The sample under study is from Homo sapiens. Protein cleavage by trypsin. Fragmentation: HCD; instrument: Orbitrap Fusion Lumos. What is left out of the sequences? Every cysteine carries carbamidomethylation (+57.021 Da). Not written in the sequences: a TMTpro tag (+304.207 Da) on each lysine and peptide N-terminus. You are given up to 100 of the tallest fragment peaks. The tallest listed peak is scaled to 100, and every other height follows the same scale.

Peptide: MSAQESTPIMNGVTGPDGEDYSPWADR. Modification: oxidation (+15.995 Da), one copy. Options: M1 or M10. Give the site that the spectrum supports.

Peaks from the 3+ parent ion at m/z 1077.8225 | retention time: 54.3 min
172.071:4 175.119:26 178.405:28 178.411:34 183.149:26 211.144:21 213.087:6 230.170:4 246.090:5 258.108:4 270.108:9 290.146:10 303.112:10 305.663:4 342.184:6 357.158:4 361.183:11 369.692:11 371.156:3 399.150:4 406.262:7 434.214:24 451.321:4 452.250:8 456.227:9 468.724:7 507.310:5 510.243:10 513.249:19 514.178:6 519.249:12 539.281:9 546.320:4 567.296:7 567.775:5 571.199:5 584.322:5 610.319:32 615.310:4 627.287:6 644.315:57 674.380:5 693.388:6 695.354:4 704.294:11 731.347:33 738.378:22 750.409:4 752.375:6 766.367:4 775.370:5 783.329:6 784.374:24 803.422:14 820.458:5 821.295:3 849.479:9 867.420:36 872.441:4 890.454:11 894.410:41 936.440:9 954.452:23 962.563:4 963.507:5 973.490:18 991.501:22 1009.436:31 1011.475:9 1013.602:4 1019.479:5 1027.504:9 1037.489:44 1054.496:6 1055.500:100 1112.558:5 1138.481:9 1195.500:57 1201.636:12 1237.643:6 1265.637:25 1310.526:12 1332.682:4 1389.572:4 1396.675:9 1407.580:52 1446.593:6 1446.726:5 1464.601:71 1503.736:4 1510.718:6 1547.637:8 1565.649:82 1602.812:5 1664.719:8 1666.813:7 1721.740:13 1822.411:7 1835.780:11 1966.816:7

Ion evidence (b3 at 610.319, b5 at 867.420 and b7 at 1055.500) fits M1, not M10. Assigned site M1: M[+15.9949]SAQESTPIMNGVTGPDGEDYSPWADR.

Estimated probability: 0.99
Peak labels: 172.071 -> int(NG) | 175.119 -> y1 | 183.149 -> int(PI-CO) | 211.144 -> int(PI) | 213.087 -> int(PD) | 246.090 -> int(MN) | 258.108 -> int(QE) | 270.108 -> int(GPD) | 290.146 -> y2 | 303.112 -> int(MNG) | 342.184 -> int(PIM) | 361.183 -> y3 | 371.156 -> int(TGPD) | 399.150 -> int(PDGE) | 452.250 -> b1 | 456.227 -> int(PIMN) | 513.249 -> int(PIMNG) | 514.178 -> int(PDGED) | 539.281 -> b2 | 546.320 -> b3-CH4SO | 610.319 -> b3 | 627.287 -> y5-NH3 | 644.315 -> y5 | 674.380 -> b4-CH4SO | 704.294 -> y12^2 | 731.347 -> y6 | 738.378 -> b4 | 783.329 -> y14^2 | 803.422 -> b5-CH4SO | 867.420 -> b5 | 890.454 -> b6-CH4SO | 894.410 -> y7 | 936.440 -> b6-H2O | 954.452 -> b6 | 991.501 -> b7-CH4SO | 1009.436 -> y8 | 1027.504 -> a7 | 1037.489 -> b7-H2O | 1055.500 -> b7 | 1138.481 -> y9 | 1195.500 -> y10 | 1201.636 -> b9-CH4SO | 1237.643 -> a9 | 1265.637 -> b9 | 1310.526 -> y11 | 1332.682 -> b10-CH4SO | 1389.572 -> y12-H2O | 1396.675 -> b10 | 1407.580 -> y12 | 1446.593 -> y13-H2O | 1446.726 -> b11-CH4SO | 1464.601 -> y13 | 1503.736 -> b12-CH4SO | 1510.718 -> b11 | 1547.637 -> y14-H2O | 1565.649 -> y14 | 1602.812 -> b13-CH4SO | 1664.719 -> y15 | 1666.813 -> b13 | 1721.740 -> y16 | 1835.780 -> y17 | 1966.816 -> y18